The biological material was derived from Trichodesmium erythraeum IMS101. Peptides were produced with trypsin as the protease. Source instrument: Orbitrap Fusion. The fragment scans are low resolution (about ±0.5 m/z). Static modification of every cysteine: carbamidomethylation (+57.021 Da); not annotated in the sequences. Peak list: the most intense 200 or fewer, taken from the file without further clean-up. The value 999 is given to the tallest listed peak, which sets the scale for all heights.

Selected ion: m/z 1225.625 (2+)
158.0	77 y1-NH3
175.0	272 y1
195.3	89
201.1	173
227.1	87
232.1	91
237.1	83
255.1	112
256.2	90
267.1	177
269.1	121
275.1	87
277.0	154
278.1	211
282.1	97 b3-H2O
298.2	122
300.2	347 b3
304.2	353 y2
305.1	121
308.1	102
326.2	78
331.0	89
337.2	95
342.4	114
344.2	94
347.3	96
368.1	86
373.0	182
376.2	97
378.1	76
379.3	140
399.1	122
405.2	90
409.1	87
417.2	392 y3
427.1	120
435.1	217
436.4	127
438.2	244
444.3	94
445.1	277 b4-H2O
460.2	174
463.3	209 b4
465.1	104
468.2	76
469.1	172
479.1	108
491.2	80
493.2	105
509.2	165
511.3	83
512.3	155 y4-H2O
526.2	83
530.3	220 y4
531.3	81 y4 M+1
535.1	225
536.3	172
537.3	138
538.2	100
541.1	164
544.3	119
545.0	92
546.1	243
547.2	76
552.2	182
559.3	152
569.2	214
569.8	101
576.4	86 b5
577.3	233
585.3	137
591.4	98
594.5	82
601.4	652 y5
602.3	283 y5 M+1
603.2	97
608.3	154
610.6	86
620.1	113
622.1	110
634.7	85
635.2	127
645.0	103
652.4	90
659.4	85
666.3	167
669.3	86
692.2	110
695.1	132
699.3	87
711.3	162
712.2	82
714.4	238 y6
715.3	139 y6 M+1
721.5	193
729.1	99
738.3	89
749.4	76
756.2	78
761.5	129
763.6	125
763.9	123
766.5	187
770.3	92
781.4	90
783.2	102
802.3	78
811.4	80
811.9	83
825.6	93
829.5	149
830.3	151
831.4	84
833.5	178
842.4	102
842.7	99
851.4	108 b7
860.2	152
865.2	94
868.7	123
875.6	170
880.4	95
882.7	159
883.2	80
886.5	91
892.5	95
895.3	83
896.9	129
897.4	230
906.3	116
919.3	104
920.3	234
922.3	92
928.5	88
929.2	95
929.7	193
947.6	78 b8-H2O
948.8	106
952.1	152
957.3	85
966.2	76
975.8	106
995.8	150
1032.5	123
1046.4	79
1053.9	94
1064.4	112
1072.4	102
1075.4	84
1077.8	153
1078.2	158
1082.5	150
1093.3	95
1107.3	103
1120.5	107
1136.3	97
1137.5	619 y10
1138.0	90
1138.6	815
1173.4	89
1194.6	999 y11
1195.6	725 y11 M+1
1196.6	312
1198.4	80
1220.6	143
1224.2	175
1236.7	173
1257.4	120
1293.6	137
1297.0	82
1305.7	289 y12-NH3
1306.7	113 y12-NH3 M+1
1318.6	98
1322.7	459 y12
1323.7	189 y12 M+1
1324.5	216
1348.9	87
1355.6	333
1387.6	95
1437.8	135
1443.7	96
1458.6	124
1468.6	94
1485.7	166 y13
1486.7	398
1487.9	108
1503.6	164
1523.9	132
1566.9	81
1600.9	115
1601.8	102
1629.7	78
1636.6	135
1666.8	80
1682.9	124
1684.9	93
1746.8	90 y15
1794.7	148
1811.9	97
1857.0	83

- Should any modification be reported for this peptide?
  Reportable modification: yes; oxidation on M7.

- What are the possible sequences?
  EGIYIQM(ox)NYQGPPTQIAILER, probability 99%